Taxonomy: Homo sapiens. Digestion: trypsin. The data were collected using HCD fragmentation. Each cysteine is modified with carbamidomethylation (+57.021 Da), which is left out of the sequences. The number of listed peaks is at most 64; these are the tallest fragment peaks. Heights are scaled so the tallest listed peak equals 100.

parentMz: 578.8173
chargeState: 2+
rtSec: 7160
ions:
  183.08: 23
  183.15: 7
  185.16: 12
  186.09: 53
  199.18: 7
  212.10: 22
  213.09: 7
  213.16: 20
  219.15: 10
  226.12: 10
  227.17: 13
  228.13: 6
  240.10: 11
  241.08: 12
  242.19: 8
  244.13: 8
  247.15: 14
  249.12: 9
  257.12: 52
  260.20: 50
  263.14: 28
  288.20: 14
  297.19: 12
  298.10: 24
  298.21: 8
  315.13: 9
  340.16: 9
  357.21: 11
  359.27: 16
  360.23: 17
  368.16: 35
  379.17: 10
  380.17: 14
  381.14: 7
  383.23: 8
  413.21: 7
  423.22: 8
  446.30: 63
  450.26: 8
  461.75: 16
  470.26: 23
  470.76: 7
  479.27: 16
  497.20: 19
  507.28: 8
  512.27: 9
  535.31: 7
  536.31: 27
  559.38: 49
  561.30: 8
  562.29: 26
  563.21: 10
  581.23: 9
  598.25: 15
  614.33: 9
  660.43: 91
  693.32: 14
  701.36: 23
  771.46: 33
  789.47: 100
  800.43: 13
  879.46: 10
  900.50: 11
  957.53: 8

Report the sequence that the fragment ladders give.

At charge 2+, a precursor m/z of 578.8173 gives a neutral mass of 1155.620 Da.

For the y series, read from the C-terminus and start from water plus a proton (19.018):
y2 260.20: +241.18 = possibly K + L/I
y3 359.27: +99.07 = V
y4 446.30: +87.03 = S
y5 559.38: +113.08 = L/I
y6 660.43: +101.05 = T
y7 789.47: +129.04 = E
What is left from the last y ion to MH+: 367.16 = a gap, left open

b series, N-terminal end first, starting from the mass of a proton (1.007):
b 183.08: +182.07 = a gap, left open
b 240.10: +57.02 = G
b 368.16: +128.06 = Q
b 497.20: +129.04 = E
b 598.25: +101.05 = T

So far the sequence reads [182.07 Da]GQETLSV[241.18 Da], with masses in place of the unread parts. I and L are not distinguished.

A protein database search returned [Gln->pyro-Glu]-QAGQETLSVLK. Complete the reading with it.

182.07 Da is [Gln->pyro-Glu]-QA, whose residues add up to 182.069.
241.18 Da is LK, whose residues add up to 241.179.
Its calculated mass is 1155.614 Da, and the precursor gives 1155.620.

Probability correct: 99%
Explained peaks: 260.20 (y2); 359.27 (y3); 446.30 (y4); 559.38 (y5); 660.43 (y6); 789.47 (y7); 183.08 (b2); 240.10 (b3); 368.16 (b4); 497.20 (b5); 598.25 (b6); 242.19 (y2-H2O); 771.46 (y7-H2O); 900.50 (y8-NH3); 450.26 (y8-H2O²⁺); 957.53 (y9-NH3); 479.27 (y9-NH3²⁺); 581.23 (b6-NH3); 693.32 (b7-H2O); 212.10 (a3); 340.16 (a4); 185.16 (int(VL-CO)); 186.09 (int(GQ)); 213.16 (int(VL)); 257.12 (int(AGQ)); 315.13 (int(GQE))